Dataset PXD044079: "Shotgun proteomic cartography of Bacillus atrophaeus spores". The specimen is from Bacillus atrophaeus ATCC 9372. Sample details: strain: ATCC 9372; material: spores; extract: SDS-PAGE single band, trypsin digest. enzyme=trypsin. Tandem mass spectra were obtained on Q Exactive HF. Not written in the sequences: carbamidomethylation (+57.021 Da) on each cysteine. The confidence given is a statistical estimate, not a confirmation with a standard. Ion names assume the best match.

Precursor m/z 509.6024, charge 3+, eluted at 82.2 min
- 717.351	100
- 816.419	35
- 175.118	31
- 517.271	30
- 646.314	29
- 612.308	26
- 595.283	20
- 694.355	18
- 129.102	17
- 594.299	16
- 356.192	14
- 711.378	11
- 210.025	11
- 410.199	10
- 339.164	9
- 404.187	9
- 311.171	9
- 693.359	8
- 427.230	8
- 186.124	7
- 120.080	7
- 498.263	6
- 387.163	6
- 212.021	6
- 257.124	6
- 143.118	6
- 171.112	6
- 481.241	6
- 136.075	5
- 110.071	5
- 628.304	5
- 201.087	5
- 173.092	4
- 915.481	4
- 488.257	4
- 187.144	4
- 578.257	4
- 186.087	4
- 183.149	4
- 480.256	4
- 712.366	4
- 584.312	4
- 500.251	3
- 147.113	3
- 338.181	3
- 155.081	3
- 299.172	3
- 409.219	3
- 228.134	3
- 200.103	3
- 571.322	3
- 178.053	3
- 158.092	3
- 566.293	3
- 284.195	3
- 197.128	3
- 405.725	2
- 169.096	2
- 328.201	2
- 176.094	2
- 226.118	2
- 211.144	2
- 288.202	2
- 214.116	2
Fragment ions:
mz,ion
175.118,y1
404.187,y3
517.271,y4
646.314,y5
717.351,y6
816.419,y7
915.481,y8
200.103,b2
257.124,b3
356.192,b4
427.230,b5
498.263,b6
612.308,b7
711.378,b8
158.092,y1-17
387.163,y3-17
628.304,y5-18
338.181,b4-18
339.164,b4-17
409.219,b5-18
410.199,b5-17
480.256,b6-18
481.241,b6-17
594.299,b7-18
595.283,b7-17
693.359,b8-18
694.355,b8-17
584.312,a7
143.118,int(VA-28)
171.112,int(VA)
173.092,int(AE-28)
186.087,int(AN)
186.124,int(NV-28)
201.087,int(AE)
214.116,int(NV)
228.134,int(IN)
299.172,int(AGVA)
Candidate peptides:
- QAGVAANVVAEINDR, 99%
Calculated monoisotopic mass: 1525.7849 Da | Bonds covered: 12 of 14 | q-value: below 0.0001 | Taxon: Bacillus atrophaeus | Observed mass: 1525.785 Da | Stretches of unproven order: Q1-A2, N13-D14